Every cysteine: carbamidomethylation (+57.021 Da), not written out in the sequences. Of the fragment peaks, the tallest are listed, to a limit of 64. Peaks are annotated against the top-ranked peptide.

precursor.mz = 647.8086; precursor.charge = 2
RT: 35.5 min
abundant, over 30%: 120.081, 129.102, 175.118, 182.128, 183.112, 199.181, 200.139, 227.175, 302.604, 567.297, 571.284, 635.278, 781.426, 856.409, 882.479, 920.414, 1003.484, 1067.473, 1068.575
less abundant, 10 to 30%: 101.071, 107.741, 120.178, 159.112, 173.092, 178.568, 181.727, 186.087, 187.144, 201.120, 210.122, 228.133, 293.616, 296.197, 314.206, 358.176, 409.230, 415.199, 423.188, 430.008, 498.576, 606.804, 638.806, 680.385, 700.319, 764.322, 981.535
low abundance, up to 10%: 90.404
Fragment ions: 101.071 = a1 | 120.081 = imm. F | 175.118 = y1 | 200.139 = a2 | 210.122 = b2-H2O | 228.133 = b2 | 358.176 = b3-NH3 | 415.199 = b4-NH3 | 423.188 = y7-H2O^2 | 571.284 = y5-CH4SO | 635.278 = y5 | 638.806 = precursor-H2O^2 | 700.319 = y6-CH4SO | 764.322 = y6 | 856.409 = y8-CH4SO | 920.414 = y8 | 1003.484 = y9-CH4SO | 1067.473 = y9
Shortlist:
- QVFGVEPDM[+15.9949]TR, very high, 99%
Mods: oxidation on M9 | Chemical formula: C55H87N15O19S | Theoretical neutral mass: 1293.6023 Da | Precursor mass error: +0.2 ppm | Explained intensity: 41% | Backbone bonds with an ion: 5 of 10 | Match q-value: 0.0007 | Species: Aspergillus brasiliensis

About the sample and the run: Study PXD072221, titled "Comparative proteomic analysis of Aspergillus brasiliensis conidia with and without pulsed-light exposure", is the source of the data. The sample analysed here came from Aspergillus brasiliensis CBS 101740. Experimental condition: strain: CBS 101740; material: conidia; treatment: untreated control; dose: 0 J/cm2. Proteolytic enzyme: trypsin. Acquired on Q Exactive HF.